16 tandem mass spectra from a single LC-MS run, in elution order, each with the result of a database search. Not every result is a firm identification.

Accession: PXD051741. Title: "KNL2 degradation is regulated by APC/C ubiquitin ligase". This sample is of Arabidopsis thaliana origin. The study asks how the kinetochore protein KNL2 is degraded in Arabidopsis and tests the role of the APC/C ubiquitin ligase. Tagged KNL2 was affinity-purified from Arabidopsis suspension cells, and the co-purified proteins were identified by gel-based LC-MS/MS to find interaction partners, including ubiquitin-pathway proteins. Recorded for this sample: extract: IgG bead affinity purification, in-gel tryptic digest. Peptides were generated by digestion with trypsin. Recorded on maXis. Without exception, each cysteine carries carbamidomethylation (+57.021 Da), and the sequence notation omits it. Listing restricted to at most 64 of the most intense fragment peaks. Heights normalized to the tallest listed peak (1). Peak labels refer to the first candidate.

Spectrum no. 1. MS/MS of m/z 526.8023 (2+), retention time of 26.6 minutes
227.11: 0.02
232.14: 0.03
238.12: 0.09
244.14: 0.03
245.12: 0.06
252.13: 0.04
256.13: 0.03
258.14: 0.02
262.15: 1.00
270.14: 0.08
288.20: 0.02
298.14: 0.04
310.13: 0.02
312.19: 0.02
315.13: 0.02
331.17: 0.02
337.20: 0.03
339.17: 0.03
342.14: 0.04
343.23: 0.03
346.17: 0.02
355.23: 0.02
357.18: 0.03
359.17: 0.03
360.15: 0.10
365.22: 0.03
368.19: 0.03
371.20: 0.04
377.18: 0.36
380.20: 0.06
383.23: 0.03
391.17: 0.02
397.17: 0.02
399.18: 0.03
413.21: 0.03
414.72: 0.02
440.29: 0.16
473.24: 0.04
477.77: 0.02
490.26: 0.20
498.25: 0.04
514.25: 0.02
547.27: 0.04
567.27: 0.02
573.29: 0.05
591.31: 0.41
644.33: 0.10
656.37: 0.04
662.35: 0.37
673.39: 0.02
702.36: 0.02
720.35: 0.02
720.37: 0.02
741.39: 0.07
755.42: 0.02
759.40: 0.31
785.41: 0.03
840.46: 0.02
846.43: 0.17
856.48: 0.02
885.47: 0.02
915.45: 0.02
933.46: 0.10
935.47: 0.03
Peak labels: y3 +PVK 343.23, y4 +P 440.29, y7 +ESV 755.42, y8 +T 856.48, b5 514.25
Match: VPTESVPPVK (confidence 90%)
Formula: C48H81N11O15 | Matched intensity: 5% | Bond coverage: 5 of 9

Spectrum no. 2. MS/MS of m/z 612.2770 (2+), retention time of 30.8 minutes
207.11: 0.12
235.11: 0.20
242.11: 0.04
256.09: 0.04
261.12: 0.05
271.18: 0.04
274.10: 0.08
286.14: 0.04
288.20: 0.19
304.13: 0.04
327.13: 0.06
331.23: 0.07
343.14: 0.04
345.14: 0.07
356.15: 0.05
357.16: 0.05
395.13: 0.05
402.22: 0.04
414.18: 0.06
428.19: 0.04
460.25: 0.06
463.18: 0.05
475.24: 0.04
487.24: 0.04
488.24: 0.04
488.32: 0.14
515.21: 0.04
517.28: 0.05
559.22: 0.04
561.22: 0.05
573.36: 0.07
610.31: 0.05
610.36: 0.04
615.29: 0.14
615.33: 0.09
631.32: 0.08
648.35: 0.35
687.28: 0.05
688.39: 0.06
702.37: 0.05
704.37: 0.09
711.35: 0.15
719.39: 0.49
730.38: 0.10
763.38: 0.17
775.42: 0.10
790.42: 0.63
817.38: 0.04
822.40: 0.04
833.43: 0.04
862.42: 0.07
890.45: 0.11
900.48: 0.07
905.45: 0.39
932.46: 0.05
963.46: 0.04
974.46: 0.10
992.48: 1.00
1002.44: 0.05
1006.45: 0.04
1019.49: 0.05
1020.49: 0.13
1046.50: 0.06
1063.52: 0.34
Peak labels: y3 +LAK 331.23, y5 +LE 573.36, y6 +D 688.39, y7 +S 775.42, y8 +D 890.45
Match: ADM[+15.9949]DSDLELAK (confidence 90%)
Formula: C49H82N12O22S | Matched intensity: 6% | Bond coverage: 5 of 10

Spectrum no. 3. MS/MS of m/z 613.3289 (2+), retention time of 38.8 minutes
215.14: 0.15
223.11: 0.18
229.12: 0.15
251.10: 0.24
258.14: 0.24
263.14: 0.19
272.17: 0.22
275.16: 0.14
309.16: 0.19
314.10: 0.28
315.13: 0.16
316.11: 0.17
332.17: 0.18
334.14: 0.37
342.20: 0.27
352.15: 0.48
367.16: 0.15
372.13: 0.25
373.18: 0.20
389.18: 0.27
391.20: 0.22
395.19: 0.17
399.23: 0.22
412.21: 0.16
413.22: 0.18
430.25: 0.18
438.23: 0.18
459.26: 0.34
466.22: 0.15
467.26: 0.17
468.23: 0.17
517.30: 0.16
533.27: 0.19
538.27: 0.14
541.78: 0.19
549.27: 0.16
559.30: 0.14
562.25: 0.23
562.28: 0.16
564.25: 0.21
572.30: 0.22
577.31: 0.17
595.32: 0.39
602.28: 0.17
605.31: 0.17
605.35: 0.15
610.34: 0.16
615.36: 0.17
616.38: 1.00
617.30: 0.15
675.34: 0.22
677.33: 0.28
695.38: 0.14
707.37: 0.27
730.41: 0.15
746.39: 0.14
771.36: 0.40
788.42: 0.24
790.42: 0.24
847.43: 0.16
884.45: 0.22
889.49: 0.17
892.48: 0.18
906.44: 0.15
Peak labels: y3 +TM[+15.9949]K 395.19, y6 +YNV 771.36, y7 +L 884.45, b2 +EV 229.12, b3 +I 342.20, y6-CH4SO 707.37
Match: EVILYNVTM[+15.9949]K (confidence 90%)
Formula: C55H92N12O17S | Matched intensity: 11% | Bond coverage: 4 of 9

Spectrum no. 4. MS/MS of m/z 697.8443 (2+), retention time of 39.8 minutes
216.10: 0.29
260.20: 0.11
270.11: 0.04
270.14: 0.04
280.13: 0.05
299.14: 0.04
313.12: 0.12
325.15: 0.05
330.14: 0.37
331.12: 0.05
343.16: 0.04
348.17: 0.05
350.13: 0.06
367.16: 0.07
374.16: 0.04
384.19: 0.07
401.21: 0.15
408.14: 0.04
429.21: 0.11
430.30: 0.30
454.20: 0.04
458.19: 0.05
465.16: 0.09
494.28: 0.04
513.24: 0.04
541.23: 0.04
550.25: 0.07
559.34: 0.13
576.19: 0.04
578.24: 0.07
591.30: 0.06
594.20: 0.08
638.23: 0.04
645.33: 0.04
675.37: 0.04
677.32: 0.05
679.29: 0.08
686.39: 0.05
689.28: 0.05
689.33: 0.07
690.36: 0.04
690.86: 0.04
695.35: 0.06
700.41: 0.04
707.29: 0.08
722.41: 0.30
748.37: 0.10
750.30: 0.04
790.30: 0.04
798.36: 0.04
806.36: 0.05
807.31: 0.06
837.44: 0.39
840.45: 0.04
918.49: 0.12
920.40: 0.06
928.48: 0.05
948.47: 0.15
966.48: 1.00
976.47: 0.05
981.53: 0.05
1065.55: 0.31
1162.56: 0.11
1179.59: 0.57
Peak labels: y2 +IK 260.20, y4 +GI 430.30, y5 +E 559.34, y6 +Y 722.41, y7 +D 837.44, y8 +E 966.48, y9 +V 1065.55, y10 +N 1179.59, b2 +SQ 216.10, b3 +N 330.14, b4 +V 429.21, y8-H2O 948.47, y10-NH3 1162.56, y11-H2O(2+) 645.33, b3-NH3 313.12, b5-NH3 541.23, a4 401.21, precursor-NH3(2+) 689.33, internal NVE-H2O 325.15, internal NVE 343.16, internal YEG 350.13, internal EDY 408.14, internal NVED 458.19, internal DYEG 465.16
Match: SQNVEDYEGIIK (confidence 99%)
Formula: C60H95N15O23 | Matched intensity: 70% | Bond coverage: 8 of 11

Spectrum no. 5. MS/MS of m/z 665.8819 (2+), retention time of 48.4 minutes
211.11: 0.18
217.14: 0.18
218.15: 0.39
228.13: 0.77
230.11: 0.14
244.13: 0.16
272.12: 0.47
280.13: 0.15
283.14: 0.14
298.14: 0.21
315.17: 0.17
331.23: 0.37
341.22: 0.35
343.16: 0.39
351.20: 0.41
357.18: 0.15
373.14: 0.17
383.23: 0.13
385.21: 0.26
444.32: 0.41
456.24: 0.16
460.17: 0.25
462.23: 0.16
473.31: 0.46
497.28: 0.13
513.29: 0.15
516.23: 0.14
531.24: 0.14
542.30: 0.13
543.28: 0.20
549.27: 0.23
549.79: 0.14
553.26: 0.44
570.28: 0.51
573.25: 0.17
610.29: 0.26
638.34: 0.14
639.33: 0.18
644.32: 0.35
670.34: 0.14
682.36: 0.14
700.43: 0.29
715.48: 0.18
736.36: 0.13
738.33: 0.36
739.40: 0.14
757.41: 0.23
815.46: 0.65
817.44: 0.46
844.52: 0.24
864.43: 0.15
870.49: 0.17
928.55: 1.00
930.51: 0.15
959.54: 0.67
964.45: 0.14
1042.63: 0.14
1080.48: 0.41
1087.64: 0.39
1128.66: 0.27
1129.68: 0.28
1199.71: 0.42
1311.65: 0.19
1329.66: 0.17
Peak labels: y4 473.31, y6 +NI 700.43, y7 +D 815.46, y8 +I 928.55, y10 +SI 1128.66, b3-H2O 272.12, b4-H2O 385.21
Match: TTSIIDNINIVK (confidence 90%)
Formula: C58H103N15O20 | Matched intensity: 20% | Bond coverage: 5 of 11

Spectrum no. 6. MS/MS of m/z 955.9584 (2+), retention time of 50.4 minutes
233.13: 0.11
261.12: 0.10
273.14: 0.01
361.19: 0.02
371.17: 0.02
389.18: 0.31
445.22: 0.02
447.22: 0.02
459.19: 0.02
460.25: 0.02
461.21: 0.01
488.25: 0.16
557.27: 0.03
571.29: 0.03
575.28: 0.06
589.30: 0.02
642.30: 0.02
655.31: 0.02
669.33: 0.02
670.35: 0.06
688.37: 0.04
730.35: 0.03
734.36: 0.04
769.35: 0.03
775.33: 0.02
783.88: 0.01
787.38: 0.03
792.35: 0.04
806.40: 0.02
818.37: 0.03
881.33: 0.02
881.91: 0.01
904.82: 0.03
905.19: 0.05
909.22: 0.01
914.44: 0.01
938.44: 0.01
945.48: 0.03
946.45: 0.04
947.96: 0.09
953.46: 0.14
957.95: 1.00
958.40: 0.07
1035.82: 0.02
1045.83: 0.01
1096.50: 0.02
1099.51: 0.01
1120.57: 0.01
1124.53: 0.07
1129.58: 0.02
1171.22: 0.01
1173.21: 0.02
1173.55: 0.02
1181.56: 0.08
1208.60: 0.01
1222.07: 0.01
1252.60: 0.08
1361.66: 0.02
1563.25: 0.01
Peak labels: y9 1124.53, y10 +G 1181.56, y11 +A 1252.60, b4 459.19, b7 +SIA 730.35, b8 +G 787.38, b11 +PNT 1099.51, a2 273.14
Match: NWGTSIAGPNTFM[+15.9949]ETLR (confidence 90%)
Formula: C83H127N23O27S | Matched intensity: 10% | Bond coverage: 5 of 16

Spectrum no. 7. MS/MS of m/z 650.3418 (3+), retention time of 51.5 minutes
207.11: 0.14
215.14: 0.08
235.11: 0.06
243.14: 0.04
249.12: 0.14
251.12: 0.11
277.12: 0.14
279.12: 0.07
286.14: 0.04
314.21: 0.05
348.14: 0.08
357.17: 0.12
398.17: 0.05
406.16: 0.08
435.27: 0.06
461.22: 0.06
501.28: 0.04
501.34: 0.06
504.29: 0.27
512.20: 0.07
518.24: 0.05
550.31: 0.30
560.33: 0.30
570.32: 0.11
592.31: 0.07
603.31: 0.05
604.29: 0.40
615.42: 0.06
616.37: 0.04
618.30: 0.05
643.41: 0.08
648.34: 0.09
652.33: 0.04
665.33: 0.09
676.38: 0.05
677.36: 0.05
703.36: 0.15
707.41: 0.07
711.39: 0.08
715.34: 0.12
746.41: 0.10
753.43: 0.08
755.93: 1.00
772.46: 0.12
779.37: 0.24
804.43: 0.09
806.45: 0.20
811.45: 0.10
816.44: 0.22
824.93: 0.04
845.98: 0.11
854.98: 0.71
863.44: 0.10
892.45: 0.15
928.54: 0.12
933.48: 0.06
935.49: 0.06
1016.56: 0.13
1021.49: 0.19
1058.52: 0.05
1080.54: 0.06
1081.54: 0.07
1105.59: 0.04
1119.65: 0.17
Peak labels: y4 501.34, y5 +D 616.37, y6 +H 753.43, y10 1119.65, y10(2+) 560.33, y15(2+) 824.93, b5-NH3 398.17, b6-NH3 512.20
Match: AAGTNNDSVPGVLHDLLQK (confidence 90%)
Formula: C83H137N25O29 | Matched intensity: 10% | Bond coverage: 5 of 18

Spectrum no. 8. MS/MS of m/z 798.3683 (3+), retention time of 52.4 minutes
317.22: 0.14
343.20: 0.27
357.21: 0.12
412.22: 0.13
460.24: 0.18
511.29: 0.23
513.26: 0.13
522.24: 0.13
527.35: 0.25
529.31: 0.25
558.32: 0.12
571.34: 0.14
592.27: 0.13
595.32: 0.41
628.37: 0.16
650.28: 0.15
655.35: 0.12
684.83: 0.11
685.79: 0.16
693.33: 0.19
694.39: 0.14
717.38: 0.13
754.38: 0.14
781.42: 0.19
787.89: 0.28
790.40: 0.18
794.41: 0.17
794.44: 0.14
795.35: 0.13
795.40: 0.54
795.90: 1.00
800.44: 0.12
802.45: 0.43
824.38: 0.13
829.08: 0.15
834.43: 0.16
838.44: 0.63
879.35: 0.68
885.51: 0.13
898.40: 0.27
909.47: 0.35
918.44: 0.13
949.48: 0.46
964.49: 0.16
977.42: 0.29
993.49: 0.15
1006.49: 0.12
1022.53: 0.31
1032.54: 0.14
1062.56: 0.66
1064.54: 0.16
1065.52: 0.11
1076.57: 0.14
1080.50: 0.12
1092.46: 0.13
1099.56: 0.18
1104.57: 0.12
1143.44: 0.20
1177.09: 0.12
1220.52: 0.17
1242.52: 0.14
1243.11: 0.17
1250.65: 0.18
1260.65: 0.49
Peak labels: y5 595.32, y6 +V 694.39, y7 +S 781.42, y8 +G 838.44, y9 +A 909.47, y12 +VQN 1250.65, b4 357.21, b11 1143.44, b12 +V 1242.52, y10-NH3 1006.49
Match: VSGLPDNDDDDVQNAGSVFSSVR (confidence 90%)
Formula: C98H153N29O41 | Matched intensity: 17% | Bond coverage: 8 of 22

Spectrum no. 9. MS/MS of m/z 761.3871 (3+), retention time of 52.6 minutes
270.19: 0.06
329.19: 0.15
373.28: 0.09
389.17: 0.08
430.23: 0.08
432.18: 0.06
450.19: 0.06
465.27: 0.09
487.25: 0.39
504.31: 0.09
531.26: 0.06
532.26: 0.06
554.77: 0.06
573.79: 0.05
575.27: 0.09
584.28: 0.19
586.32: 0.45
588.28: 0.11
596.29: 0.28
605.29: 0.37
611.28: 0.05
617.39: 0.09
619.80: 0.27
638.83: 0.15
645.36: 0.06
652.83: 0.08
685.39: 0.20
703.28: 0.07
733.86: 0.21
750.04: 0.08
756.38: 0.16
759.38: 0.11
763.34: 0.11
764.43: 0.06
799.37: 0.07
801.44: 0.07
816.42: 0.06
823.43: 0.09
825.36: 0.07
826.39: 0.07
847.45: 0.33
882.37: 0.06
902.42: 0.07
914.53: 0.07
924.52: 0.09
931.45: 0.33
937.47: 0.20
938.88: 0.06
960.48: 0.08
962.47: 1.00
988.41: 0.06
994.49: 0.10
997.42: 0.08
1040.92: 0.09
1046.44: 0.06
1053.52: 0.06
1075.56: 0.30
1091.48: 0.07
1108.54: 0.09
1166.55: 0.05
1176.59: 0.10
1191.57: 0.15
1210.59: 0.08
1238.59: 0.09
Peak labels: y3 +PGR 329.19, y4 +T 430.23, y5 +G 487.25, y6 +V 586.32, y7 +V 685.39, y8 +M 816.42, y9 +D 931.45, b2 +IR 270.19, b7 826.39, b9 +LN 1053.52, b10(2+) +N 584.28, b11 +A 1238.59, b11(2+) 619.80, b13(2+) +ID 733.86, b14(2+) +M 799.37, b10-H2O(2+) 575.27, b11-NH3(2+) 611.28
Match: IRPQEDSLNNAIDMVVGTPGR (confidence 99%)
Formula: C95H160N30O33S | Matched intensity: 33% | Bond coverage: 12 of 20
Apparently also in the isolation window: IITHPNFNGNTLDNDIMLIK/3 at m/z 761.73, with y3 373.28, b4 465.27, y4 504.31, y5 617.39, b7 823.43, b8 937.47, b9 994.49, b10 1108.54

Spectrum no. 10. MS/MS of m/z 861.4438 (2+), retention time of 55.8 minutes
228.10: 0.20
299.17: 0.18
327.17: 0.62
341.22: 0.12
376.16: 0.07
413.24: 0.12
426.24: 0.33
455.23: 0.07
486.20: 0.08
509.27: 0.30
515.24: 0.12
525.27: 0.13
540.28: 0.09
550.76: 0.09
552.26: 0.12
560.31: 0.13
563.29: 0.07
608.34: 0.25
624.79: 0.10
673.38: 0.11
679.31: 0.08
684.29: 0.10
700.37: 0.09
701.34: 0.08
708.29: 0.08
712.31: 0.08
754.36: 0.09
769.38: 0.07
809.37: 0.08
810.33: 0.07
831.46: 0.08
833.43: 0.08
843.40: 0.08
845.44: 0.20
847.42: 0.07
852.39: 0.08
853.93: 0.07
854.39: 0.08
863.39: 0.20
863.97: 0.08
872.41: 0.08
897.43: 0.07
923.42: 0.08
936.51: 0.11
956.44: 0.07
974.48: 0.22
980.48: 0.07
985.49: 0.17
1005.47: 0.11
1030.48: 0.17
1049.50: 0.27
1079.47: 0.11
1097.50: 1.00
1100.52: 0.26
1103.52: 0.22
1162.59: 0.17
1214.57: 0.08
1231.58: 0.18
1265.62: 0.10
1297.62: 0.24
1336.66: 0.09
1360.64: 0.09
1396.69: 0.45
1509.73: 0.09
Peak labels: y9 1049.50, y10 +L 1162.59, y13 +AEF 1509.73, b4 413.24, b5 +F 560.31, b6 +L 673.38, y7-H2O 843.40
Match: VIAEFLSTEEVEDIK (confidence 90%)
Formula: C77H124N16O28 | Matched intensity: 10% | Bond coverage: 4 of 14

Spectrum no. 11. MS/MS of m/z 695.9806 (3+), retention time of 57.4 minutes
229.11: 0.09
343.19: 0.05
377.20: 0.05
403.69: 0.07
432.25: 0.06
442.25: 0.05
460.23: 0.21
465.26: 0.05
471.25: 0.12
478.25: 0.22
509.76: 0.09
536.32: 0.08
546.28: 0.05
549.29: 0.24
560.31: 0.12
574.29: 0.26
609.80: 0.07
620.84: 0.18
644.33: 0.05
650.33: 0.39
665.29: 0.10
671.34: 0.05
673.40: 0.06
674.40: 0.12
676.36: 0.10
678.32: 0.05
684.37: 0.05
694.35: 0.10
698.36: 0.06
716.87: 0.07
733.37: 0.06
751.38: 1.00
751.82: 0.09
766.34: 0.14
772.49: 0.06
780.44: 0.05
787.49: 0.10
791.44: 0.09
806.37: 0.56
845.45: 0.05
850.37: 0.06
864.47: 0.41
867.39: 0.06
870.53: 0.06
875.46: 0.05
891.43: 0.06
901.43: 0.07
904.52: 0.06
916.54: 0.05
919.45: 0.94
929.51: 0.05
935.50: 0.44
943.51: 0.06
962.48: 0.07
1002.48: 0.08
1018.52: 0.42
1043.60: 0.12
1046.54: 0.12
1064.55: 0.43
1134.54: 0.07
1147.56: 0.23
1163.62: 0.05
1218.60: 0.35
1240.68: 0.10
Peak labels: y5 665.29, y6 +T 766.34, y7 +T 867.39, b2 +ID 229.11, b4 +LE 471.25, b6 +EA 671.34, y7-NH3 850.37
Match: IDLEEAFESANTTDEM[+15.9949]VR (confidence 90%)
Formula: C86H136N22O36S | Matched intensity: 6% | Bond coverage: 6 of 17

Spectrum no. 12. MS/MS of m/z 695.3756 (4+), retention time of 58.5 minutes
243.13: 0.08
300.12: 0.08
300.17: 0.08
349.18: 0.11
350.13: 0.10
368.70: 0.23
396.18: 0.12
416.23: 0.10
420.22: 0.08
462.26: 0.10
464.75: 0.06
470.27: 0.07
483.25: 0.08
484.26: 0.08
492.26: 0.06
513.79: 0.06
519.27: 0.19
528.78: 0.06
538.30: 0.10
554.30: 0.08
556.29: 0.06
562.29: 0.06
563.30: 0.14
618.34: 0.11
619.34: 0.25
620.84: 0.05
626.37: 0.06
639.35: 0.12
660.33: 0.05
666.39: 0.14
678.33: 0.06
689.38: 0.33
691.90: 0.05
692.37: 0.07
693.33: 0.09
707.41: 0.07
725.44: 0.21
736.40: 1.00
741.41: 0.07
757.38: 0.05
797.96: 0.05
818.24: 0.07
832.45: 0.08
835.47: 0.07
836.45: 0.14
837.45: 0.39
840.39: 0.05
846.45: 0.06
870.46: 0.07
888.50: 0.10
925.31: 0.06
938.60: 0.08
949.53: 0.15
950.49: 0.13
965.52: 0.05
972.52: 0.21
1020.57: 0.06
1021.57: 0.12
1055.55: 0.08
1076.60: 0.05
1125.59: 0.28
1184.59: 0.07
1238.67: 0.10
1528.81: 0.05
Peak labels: y4 538.30, y5 +T 639.35, y6 +P 736.40, y6(2+) 368.70, y7 +V 835.47, y8 +D 950.49, y10 +SF 1184.59, b3 +KWT 416.23, b5 +PI 626.37, b6 +V 725.44, b7 +Y 888.50, b13(2+) 741.41, b14(2+) +L 797.96, b17(2+) +SFD 972.52, internal SFD 350.13
Match: KWTPIVYPKPDGVLSFDVPTSLYR (confidence 90%)
Formula: C133H200N30O35 | Matched intensity: 35% | Bond coverage: 11 of 23

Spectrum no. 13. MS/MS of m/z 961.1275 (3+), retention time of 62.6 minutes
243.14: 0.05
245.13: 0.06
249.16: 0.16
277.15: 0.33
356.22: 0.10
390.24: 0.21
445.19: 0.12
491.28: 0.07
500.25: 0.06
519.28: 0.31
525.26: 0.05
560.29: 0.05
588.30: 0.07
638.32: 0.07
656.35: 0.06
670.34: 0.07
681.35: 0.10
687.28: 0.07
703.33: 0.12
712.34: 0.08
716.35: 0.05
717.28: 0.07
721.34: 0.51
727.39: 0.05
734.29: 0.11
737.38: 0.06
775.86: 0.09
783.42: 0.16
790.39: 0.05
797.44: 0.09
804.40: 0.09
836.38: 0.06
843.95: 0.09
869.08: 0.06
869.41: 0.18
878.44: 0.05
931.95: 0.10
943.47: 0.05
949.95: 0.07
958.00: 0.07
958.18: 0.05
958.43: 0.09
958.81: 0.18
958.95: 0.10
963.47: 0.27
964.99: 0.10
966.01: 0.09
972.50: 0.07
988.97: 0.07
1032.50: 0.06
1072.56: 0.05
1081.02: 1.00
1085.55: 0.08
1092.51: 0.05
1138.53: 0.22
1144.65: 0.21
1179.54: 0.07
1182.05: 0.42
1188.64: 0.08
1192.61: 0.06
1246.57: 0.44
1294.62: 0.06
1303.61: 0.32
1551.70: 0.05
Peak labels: y6 656.35, y7 +A 727.39, y18(2+) 988.97, y19(2+) +S 1032.50, y20(2+) +P 1081.02, y21(2+) +D 1138.53, y23(2+) +ES 1246.57, y24(3+) +L 869.08, b2 +YL 277.15, b3 +L 390.24, b4 +E 519.28, b6 +SD 721.34, b21(2+) 1182.05, b5-H2O 588.30, b6-H2O 703.33, a2 249.16, a4 491.28, internal LESD 445.19, y24(3+)+i 869.41
Match: YLLESDPSLNSIEEFCSGLAHGTVSR (confidence 90%)
Formula: C124H193N33O44S | Matched intensity: 53% | Bond coverage: 10 of 25

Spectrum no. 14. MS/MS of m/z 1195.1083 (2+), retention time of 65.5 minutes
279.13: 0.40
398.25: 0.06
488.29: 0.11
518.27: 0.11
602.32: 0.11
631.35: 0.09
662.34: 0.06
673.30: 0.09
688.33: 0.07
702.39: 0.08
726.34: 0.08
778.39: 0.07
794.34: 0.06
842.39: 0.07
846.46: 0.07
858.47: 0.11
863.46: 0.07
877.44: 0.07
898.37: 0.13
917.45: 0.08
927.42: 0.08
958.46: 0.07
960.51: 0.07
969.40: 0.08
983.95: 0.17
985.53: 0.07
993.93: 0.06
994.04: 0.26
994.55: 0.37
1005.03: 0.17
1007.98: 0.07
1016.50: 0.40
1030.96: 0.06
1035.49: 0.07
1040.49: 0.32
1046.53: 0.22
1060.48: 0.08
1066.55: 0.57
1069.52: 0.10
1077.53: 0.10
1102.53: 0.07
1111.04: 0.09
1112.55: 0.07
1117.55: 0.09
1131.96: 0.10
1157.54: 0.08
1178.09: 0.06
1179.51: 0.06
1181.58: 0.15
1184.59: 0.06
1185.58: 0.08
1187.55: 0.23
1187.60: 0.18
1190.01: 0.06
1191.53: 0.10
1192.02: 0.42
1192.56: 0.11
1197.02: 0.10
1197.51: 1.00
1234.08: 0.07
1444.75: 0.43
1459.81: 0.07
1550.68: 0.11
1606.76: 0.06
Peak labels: y4 518.27, y5 +L 631.35, y6 +A 702.39, y14 1606.76
Match: LGISAEVITELTDCNAALSQQR (confidence 60%)

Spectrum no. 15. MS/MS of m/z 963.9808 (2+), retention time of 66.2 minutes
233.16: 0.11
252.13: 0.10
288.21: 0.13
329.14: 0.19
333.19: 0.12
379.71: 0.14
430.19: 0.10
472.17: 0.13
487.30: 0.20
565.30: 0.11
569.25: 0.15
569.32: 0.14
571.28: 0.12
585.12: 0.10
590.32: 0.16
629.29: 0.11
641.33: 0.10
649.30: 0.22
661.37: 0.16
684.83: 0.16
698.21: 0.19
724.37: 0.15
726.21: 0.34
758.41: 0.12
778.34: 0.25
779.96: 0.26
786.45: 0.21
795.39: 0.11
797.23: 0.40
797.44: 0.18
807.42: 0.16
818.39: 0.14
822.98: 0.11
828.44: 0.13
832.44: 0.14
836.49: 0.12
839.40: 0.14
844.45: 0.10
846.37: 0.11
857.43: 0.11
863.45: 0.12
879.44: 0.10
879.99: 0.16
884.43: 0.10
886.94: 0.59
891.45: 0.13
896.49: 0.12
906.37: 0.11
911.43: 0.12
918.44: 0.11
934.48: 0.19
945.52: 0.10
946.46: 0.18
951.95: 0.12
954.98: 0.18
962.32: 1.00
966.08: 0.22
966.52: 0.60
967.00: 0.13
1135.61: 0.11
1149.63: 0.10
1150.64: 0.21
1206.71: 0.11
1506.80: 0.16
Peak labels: y2 +LR 288.21, y4 +AQ 487.30, y7 +DAI 786.45, y10 +SYL 1149.63, y13 +DLE 1506.80, y15(2+) +HE 886.94, b6 649.30, b7 +E 778.34, precursor-H2O(2+) 954.98
Match: GPHEDLESYLDAIAQLR (confidence 90%)
Formula: C84H131N23O29 | Matched intensity: 18% | Bond coverage: 7 of 16

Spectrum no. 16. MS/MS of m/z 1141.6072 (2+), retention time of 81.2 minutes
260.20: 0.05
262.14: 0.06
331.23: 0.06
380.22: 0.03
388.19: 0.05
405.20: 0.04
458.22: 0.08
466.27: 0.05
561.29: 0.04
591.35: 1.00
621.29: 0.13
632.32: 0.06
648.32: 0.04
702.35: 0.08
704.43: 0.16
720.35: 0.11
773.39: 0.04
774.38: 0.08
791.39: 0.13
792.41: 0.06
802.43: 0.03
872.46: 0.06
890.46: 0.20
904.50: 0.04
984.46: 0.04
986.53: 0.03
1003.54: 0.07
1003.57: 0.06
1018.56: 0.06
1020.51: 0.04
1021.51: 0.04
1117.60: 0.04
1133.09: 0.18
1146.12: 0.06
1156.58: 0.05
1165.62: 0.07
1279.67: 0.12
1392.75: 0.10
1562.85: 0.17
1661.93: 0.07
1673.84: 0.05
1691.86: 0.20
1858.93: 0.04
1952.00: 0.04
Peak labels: y2 +LK 260.20, y3 +A 331.23, y5 +PY 591.35, y6 +L 704.43, y8 +EA 904.50, y9 +N 1018.56, y10 +F 1165.62, y11 +N 1279.67, y12 +L 1392.75, y14 +AV 1562.85, y15 +V 1661.93, b5 458.22, b6 +Y 621.29, b7 +V 720.35, b8 +A 791.39, b9 +V 890.46, b10 +L 1003.54, b11 +N 1117.60, b16 1691.86, b18 +PY 1952.00, b7-H2O 702.35, b8-H2O 773.39, b9-H2O 872.46, b16-H2O 1673.84, precursor-NH3(2+) 1133.09
Match: SLADAYVAVLNFNEALPYALK (confidence 99%)
Formula: C107H164N24O31 | Matched intensity: 79% | Bond coverage: 13 of 20